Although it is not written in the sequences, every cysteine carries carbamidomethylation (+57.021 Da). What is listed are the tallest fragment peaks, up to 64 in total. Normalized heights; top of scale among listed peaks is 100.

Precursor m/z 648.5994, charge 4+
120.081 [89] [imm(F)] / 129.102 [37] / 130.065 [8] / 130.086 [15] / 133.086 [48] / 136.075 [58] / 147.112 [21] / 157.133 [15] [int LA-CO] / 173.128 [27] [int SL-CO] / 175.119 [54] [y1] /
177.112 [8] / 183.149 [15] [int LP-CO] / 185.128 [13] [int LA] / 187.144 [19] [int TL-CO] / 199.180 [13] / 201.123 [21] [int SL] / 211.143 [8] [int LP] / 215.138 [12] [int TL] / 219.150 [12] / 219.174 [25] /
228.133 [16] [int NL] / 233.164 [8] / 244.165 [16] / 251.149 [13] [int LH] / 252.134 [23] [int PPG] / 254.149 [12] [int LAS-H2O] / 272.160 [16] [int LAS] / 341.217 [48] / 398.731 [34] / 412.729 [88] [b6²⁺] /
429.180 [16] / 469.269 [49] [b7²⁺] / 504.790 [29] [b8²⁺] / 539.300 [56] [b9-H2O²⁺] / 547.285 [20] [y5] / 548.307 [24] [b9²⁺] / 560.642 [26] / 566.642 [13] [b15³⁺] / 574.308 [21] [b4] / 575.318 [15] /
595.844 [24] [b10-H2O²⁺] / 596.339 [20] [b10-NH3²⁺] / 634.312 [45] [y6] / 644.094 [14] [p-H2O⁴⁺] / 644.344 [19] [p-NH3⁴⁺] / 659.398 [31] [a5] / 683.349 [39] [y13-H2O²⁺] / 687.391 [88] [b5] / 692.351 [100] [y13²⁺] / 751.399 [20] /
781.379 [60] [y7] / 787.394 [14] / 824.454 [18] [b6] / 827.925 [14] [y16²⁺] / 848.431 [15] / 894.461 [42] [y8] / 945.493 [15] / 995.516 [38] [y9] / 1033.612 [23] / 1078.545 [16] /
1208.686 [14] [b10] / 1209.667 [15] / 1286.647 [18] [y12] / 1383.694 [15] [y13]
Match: (+43.01)-RLFNLHLASLPPGHTLFSGISDR (secure)
Calculated mass: 2590.3768 Da
Protein's organism: Homo sapiens
Observed mass: 2590.368 Da
Order not shown by the fragments: R1-N4, P12-H14, G19-D22

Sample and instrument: The sample was taken from Homo sapiens. Sample details: run type: fraction series; strain: HEK293; material: cells; dose: 1 mg peptide; fraction: 06. Peptides were produced with trypsin as the protease. The experiment used HCD for fragmentation.